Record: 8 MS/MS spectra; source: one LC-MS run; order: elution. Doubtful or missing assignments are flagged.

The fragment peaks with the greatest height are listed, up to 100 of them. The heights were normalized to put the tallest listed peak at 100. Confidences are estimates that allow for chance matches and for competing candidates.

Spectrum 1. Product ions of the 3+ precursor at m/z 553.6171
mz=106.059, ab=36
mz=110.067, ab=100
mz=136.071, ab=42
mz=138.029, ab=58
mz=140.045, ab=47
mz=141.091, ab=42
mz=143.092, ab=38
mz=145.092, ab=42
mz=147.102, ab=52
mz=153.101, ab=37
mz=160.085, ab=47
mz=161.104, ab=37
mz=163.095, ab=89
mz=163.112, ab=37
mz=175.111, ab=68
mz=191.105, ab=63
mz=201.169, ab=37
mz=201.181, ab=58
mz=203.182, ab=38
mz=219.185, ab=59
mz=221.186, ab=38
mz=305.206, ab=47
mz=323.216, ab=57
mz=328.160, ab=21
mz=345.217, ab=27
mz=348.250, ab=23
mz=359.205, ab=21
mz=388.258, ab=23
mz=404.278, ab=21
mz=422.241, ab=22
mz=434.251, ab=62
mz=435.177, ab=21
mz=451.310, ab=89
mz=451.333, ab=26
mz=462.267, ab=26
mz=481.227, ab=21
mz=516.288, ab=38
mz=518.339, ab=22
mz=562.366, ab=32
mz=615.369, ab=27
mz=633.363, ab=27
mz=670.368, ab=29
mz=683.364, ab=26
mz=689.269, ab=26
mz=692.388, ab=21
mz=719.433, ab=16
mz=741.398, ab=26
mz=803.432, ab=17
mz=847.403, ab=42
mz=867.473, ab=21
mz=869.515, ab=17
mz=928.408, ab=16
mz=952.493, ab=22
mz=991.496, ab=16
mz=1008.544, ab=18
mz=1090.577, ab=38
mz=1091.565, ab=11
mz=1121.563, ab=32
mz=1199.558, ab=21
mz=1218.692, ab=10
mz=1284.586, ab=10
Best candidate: no reliable match

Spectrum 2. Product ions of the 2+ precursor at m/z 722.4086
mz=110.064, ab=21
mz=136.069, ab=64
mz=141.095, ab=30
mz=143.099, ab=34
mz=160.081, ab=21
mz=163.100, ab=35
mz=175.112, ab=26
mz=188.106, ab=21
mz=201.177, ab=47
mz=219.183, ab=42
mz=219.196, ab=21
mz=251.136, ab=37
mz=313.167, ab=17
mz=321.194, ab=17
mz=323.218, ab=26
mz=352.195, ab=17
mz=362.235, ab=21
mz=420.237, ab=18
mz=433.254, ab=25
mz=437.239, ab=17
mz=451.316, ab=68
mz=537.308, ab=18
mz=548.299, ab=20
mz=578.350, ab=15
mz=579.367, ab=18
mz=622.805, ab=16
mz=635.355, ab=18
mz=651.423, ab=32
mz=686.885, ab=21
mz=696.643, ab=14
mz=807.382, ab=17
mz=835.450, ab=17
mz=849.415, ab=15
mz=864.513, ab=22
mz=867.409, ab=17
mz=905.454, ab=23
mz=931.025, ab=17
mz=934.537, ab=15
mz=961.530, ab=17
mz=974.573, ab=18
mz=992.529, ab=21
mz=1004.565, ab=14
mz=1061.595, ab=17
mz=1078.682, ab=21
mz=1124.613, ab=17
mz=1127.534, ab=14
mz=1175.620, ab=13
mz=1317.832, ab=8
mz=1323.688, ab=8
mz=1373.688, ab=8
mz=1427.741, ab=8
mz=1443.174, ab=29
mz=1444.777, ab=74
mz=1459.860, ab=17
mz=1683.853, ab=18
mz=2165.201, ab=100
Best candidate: no peptide assigned

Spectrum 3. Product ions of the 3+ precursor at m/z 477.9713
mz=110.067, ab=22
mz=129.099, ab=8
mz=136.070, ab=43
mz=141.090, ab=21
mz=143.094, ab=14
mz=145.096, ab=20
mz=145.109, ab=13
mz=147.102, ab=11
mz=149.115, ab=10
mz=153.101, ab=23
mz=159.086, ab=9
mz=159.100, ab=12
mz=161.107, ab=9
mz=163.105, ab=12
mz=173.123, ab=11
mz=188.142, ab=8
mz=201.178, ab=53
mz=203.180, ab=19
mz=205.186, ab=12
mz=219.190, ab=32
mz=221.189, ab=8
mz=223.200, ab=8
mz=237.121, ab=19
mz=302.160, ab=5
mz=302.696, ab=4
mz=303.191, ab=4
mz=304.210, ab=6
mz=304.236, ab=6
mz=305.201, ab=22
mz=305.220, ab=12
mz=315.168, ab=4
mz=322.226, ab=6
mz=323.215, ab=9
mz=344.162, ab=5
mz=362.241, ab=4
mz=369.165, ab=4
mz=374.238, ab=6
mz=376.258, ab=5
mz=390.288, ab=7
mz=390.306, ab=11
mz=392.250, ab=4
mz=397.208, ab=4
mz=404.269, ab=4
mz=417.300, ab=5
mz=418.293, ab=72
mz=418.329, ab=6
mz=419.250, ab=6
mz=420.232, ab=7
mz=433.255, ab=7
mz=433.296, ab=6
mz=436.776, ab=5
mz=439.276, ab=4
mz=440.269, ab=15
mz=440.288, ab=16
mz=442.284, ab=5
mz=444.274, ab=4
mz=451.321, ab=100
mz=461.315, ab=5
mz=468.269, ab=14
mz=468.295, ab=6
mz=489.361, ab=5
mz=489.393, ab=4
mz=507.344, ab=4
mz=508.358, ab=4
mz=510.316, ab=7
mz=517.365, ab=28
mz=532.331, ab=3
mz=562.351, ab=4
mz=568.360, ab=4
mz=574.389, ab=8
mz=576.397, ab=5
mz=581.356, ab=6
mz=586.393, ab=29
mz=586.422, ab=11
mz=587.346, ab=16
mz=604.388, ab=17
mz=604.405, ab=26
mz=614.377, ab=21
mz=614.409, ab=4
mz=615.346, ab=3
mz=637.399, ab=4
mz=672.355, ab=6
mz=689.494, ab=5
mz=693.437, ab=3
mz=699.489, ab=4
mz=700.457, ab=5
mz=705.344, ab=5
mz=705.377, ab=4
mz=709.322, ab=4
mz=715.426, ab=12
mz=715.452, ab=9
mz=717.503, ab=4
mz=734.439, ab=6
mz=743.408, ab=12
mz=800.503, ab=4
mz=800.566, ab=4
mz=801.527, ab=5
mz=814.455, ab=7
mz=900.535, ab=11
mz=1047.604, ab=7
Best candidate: (+304.21)-LVSITYK(+304.21)
Conf.: 85%
Calculated mass: 1430.8958 Da | Precursor mass error: -2.6 ppm | Cleavages seen: 6 of 6
Annotated peaks: a1 (390.306) | b1 (418.293) | y1 (451.321) | a2 (489.361) | b2 (517.365) | a3 (576.397) | b3-18 (586.393) | b3 (604.405) | y2 (614.377) | y3 (715.426) | b5-18 (800.503)

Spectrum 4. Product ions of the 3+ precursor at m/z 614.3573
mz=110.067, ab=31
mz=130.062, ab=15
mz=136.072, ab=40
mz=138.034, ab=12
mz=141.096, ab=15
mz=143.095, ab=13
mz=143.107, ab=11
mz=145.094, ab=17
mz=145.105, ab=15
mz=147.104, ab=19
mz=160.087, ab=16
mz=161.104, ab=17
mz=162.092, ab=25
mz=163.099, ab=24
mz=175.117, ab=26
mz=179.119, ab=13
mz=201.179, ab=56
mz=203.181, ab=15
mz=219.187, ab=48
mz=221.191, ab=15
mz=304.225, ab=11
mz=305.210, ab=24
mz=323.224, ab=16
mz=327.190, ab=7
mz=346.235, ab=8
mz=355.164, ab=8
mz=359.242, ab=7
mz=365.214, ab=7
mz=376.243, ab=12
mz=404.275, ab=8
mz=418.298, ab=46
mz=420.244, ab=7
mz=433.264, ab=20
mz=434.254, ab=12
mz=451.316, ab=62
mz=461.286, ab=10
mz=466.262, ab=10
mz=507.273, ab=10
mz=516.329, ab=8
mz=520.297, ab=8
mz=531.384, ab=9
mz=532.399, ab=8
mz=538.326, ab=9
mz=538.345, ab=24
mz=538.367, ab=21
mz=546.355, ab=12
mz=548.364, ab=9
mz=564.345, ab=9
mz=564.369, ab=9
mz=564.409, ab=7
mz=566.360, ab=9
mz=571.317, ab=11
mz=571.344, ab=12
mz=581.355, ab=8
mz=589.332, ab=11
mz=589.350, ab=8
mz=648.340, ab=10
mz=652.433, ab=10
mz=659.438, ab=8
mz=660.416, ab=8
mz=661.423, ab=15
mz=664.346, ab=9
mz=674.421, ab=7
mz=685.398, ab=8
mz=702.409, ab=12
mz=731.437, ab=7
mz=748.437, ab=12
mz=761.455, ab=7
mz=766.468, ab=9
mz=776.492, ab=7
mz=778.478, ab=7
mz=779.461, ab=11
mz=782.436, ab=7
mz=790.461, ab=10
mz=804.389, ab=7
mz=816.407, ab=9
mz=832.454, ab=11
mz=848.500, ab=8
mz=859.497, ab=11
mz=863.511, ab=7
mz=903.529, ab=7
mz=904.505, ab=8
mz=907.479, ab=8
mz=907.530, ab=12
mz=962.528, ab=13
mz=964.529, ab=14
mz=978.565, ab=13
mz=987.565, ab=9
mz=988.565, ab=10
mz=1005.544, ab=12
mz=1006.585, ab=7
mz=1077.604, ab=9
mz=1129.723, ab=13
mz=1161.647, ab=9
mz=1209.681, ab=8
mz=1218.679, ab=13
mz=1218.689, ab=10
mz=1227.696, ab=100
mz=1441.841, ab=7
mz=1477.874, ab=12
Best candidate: (+304.21)-IIEESEANLSK(+304.21)
Conf.: 65%
Annotated peaks: intact tag (305.210) | b1 (418.298) | y1 (451.316) | b2 (531.384) | y2 (538.345) | b3 (660.416) | y4-17 (748.437) | b6 (1005.544)

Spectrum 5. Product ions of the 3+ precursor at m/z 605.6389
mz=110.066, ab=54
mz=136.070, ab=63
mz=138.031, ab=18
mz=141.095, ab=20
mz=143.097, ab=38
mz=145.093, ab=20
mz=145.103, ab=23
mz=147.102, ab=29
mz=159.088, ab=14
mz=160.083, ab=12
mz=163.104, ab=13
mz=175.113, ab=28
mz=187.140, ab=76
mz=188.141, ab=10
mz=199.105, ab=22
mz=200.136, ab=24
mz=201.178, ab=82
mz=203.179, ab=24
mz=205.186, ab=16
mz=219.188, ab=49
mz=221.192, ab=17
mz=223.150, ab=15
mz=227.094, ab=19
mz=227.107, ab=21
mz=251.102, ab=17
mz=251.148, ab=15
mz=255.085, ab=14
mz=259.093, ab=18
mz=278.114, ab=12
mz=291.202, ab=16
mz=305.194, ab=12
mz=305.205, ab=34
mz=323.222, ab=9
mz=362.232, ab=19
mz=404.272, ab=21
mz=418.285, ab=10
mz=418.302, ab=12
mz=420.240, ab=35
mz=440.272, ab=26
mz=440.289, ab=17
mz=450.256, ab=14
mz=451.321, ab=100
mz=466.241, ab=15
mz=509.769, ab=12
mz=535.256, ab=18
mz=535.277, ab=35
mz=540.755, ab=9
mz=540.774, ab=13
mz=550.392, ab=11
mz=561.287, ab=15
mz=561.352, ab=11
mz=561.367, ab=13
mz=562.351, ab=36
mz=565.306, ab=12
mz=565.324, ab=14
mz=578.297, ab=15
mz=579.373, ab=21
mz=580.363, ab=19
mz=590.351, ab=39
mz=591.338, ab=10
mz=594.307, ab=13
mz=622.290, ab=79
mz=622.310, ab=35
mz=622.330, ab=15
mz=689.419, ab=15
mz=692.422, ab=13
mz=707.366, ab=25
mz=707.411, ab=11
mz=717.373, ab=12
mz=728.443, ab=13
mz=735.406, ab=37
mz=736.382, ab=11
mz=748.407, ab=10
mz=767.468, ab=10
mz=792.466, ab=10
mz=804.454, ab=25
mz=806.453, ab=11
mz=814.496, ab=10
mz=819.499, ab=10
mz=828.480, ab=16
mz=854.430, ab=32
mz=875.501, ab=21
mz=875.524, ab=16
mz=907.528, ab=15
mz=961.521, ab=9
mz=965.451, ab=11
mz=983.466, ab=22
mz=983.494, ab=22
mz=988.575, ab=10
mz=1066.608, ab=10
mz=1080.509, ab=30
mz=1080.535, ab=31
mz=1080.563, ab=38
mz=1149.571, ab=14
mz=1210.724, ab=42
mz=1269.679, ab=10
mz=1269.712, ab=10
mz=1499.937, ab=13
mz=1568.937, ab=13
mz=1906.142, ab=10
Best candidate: unknown

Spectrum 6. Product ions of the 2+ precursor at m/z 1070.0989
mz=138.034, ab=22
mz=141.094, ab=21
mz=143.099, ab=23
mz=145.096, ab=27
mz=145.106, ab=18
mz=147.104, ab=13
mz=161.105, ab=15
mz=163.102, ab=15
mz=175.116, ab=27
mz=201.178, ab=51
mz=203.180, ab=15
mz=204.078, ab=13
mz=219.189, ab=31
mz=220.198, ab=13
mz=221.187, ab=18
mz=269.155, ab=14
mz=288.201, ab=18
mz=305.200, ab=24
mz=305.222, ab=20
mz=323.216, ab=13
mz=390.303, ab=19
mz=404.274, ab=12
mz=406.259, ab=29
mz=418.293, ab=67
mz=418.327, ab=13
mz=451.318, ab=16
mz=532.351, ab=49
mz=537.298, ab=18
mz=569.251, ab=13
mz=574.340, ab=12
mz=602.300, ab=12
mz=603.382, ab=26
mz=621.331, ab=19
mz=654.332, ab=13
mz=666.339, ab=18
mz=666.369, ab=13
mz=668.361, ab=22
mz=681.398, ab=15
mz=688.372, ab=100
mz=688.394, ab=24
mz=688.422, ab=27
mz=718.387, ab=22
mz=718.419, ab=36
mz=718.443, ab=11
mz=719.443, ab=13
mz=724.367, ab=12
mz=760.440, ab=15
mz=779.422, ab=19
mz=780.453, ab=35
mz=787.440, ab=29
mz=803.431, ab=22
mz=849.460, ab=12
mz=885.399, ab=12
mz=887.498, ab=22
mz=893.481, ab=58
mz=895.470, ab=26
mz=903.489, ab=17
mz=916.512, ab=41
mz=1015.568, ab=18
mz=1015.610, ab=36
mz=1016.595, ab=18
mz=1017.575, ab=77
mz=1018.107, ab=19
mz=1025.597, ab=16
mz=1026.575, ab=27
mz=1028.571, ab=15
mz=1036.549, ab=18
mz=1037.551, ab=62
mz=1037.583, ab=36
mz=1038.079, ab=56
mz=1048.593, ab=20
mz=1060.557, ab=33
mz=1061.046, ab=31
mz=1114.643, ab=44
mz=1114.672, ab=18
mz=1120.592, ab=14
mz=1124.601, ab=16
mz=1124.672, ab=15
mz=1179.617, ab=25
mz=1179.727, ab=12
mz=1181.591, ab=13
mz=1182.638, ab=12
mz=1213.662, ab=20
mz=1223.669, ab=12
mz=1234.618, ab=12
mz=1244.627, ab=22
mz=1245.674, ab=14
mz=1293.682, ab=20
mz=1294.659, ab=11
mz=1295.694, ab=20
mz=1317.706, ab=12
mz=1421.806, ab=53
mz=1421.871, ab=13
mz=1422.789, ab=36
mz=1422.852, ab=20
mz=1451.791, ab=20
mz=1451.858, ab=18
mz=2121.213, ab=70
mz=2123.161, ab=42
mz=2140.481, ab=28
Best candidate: unidentified

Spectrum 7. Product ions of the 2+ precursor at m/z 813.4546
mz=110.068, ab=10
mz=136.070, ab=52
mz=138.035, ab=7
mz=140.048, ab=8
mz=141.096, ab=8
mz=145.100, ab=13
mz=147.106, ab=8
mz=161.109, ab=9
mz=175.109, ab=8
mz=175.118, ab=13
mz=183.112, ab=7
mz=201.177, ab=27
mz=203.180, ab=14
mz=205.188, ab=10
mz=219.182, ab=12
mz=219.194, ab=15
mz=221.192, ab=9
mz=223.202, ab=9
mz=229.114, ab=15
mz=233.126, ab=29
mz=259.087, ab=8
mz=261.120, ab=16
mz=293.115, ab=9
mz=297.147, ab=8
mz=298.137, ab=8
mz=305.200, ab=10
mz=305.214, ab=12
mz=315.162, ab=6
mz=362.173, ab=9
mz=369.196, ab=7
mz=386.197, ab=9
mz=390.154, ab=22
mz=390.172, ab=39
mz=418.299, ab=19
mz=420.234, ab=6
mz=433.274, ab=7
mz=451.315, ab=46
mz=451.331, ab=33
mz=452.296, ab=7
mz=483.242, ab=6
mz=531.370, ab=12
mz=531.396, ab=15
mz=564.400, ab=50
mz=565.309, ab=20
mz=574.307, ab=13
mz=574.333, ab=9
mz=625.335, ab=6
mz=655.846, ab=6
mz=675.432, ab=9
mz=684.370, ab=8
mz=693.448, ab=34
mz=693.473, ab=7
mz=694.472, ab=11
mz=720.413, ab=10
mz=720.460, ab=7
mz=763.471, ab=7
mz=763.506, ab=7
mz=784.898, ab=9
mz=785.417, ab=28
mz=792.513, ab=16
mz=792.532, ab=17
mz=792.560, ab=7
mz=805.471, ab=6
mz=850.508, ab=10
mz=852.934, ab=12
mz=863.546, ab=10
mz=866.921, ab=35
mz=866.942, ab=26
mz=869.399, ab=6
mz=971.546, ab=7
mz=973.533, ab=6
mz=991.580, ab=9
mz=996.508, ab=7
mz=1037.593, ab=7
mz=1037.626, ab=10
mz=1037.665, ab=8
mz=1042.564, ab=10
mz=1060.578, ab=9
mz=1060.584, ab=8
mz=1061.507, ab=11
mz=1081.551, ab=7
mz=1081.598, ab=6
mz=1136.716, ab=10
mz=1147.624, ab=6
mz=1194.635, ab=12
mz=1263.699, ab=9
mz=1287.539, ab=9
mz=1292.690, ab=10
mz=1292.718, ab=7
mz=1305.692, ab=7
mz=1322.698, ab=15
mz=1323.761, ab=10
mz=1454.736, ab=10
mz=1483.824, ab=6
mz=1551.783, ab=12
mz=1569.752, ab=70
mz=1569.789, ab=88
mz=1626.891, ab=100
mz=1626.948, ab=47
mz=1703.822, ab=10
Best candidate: unidentified

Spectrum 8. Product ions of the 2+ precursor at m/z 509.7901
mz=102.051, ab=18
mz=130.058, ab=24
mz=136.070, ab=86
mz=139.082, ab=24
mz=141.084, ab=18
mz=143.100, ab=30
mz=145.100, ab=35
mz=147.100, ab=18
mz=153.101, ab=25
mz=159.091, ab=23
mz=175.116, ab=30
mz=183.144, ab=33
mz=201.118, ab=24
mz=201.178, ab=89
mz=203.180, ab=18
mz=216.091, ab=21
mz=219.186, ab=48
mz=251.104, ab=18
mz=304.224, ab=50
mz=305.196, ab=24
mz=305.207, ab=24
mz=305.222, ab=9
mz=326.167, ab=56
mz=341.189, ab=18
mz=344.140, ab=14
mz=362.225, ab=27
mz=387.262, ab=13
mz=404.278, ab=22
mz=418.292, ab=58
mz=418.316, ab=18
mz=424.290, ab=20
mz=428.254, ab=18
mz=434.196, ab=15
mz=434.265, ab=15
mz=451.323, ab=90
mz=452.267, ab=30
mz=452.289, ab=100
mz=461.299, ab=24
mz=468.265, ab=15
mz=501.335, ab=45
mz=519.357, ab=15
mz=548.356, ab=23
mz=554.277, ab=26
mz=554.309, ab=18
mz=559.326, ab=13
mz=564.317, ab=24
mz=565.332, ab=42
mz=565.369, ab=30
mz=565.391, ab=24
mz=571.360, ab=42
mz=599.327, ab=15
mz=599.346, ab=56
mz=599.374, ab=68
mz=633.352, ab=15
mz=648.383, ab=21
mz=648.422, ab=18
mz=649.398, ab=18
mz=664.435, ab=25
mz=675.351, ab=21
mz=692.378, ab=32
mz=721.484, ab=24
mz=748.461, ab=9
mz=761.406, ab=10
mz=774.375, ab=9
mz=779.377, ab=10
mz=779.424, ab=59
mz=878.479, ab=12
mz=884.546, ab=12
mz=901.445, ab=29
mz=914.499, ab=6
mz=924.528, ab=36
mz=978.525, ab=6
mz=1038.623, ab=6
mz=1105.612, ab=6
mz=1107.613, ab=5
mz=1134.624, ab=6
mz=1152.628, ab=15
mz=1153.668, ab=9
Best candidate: unknown

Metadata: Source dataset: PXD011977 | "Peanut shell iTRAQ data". The analysed material came from Arachis hypogaea. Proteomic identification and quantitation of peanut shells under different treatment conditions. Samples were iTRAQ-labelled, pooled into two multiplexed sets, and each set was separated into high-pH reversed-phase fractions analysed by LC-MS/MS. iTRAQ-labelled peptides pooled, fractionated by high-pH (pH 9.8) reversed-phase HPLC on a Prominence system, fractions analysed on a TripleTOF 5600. Sample details: run type: fraction series; material: shell; extract: high-pH reversed-phase peptide fraction; itraq channels: mixed treatment conditions. Enzyme used for proteolysis: trypsin. The experiment used TripleTOF 5600 as its mass spectrometer.